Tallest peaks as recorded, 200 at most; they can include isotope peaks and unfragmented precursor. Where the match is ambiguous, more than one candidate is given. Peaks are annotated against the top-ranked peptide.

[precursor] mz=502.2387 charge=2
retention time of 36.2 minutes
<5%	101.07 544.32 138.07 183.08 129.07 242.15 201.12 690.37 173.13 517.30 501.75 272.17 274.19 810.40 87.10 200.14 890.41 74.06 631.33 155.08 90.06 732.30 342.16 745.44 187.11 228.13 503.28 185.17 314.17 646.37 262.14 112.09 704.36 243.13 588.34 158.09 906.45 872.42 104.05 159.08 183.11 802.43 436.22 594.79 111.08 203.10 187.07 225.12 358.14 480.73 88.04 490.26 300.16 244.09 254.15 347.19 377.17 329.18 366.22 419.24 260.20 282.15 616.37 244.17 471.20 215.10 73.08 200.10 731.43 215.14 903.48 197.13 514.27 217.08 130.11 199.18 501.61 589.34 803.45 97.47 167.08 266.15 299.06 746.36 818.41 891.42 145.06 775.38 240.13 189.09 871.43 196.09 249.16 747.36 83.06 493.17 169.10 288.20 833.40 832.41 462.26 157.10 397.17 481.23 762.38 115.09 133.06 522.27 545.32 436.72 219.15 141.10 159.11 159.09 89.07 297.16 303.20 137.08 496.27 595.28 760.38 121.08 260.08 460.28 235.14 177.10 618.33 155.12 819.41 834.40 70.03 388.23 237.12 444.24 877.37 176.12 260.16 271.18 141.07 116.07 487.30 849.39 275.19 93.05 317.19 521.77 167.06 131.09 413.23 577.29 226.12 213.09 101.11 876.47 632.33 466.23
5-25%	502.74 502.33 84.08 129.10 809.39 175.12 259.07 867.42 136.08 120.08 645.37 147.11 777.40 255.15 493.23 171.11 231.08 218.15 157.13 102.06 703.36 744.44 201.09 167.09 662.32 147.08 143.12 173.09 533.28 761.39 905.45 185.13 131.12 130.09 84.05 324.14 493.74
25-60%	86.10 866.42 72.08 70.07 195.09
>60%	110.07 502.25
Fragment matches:
| m/z | ion |
|---|---|
| 70.07 | immonium P |
| 84.05 | immonium E-H2O |
| 102.06 | immonium E |
| 110.07 | immonium H |
| 111.08 | immonium H isotope |
| 112.09 | immonium R-NH3 |
| 120.08 | immonium F |
| 121.08 | immonium F isotope |
| 158.09 | y_1-NH3 |
| 167.09 | a_2 |
| 175.12 | y_1 |
| 176.12 | y_1 isotope |
| 195.09 | b_2 |
| 196.09 | b_2 isotope |
| 255.15 | y_2-NH3 |
| 272.17 | y_2 |
| 324.14 | b_3-H2O |
| 342.16 | b_3 |
| 358.14 | b_6-NH3++ |
| 419.24 | y_3 |
| 471.20 | b_4 |
| 493.23 | prec-H2O++ |
| 493.74 | prec-H2O++ isotope |
| 533.28 | y_4 |
| 662.32 | y_5 |
| 732.30 | b_6 |
| 809.39 | y_6 |
| 810.40 | y_6 isotope |
| 849.39 | y_7-NH3 |
| 866.42 | y_7 |
| 867.42 | y_7 isotope |
Candidates:
#1 HGFENFPR - near certain
PTMs: none; Formula: C46H62N14O12; Calculated mass: 1002.4672 Da; Precursor error: -4.3 ppm; Share of listed intensity explained: 35%; Bonds covered: 7 of 7
Likely also present: GAVSLDESVK (2+), giving b_2 129.07, y_1 147.11, b_3 228.13, y_4 462.26, y_6 690.37, y_7 777.40, y_8 876.47

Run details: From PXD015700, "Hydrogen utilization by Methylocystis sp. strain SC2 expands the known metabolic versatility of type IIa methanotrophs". The biological source of the sample is Methylocystis hydrogenophila. Protease: trypsin. Instrument = Q Exactive.